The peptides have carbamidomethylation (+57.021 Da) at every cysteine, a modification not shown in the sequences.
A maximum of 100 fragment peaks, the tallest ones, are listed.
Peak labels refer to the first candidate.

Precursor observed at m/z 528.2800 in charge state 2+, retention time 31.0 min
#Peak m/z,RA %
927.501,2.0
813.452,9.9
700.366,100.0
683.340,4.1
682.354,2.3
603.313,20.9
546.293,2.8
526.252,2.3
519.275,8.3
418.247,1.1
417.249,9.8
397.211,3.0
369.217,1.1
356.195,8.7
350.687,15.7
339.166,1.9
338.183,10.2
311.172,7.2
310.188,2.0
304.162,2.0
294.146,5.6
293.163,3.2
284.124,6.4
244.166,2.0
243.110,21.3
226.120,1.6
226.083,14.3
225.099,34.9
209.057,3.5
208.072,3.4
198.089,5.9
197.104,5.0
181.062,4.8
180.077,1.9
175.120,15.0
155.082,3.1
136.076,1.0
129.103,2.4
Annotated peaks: 155.082 (int PG); 175.120 (y1); 225.099 (b2-H2O); 226.083 (b2-NH3); 243.110 (b2); 284.124 (int PGE); 304.162 (y2); 338.183 (b3-H2O); 339.166 (b3-NH3); 350.687 (y6 2+); 356.195 (b3); 397.211 (int IPGE); 417.249 (y3); 519.275 (precursor-H2O 2+); 526.252 (int PGEIE); 546.293 (y4); 603.313 (y5); 682.354 (y6-H2O); 683.340 (y6-NH3); 700.366 (y6); 813.452 (y7); 927.501 (y8)
Peptide matches:
1) QNIPGEIER (99%)
Modified residues: none; Formula: C44H74N14O16; Precursor mass error: +4.5 ppm; Precursor neutral mass: 1054.545 Da

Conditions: Sample origin: Homo sapiens. The digest was prepared with trypsin. Spectra were acquired by HCD fragmentation.